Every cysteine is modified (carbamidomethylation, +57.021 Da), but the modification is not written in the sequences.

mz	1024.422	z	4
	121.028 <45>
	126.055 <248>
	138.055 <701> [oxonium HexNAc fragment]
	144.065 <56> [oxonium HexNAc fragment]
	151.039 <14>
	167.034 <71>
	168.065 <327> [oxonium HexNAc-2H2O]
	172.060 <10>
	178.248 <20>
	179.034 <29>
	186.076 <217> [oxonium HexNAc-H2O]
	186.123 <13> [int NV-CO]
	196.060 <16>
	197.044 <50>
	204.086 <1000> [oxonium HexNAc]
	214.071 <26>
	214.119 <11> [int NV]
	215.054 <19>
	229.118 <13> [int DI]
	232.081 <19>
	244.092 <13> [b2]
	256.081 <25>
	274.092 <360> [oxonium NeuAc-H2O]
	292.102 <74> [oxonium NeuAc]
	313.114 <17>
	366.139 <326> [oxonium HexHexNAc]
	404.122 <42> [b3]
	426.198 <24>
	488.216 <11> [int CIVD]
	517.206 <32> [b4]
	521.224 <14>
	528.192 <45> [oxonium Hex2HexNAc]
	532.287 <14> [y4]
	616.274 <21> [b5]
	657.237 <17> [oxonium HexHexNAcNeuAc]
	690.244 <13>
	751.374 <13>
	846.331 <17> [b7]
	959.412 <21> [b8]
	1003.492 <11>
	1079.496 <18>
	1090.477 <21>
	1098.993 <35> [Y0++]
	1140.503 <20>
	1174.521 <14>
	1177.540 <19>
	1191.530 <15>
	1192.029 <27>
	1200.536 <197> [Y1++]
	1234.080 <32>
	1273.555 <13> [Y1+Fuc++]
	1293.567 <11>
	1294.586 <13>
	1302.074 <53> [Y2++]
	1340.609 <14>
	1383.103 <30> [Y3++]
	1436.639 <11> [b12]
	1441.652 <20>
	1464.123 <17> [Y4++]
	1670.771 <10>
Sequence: DQCIVDDITYNVN(HexNAc4Hex4Fuc1NeuAc1)DTFHK
Certainty: probable, 90%
Lower-ranked matches: none close
Modified residues: an N-glycan of composition HexNAc4Hex4Fuc1NeuAc1 on N13
Formula: C167H260N30O86S
Matched intensity: 80%
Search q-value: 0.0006
Protein: Fibronectin (FN1, P02751)
Protein positions: 516-533
Organism: Homo sapiens
Observed mass: 4093.659 Da
Residues the ladder does not order: D1-Q2, T9-V12, N13-D14, T15-K18

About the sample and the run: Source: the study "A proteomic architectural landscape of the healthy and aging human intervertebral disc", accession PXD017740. Sample organism: Homo sapiens. Sample details: material: intervertebral disc; extract: 4M guanidine hydrochloride extract, tryptic peptides; fraction: high pH reversed-phase fraction 2. Proteolytic enzyme: trypsin. Spectra from Orbitrap Fusion Lumos, fragmentation method HCD.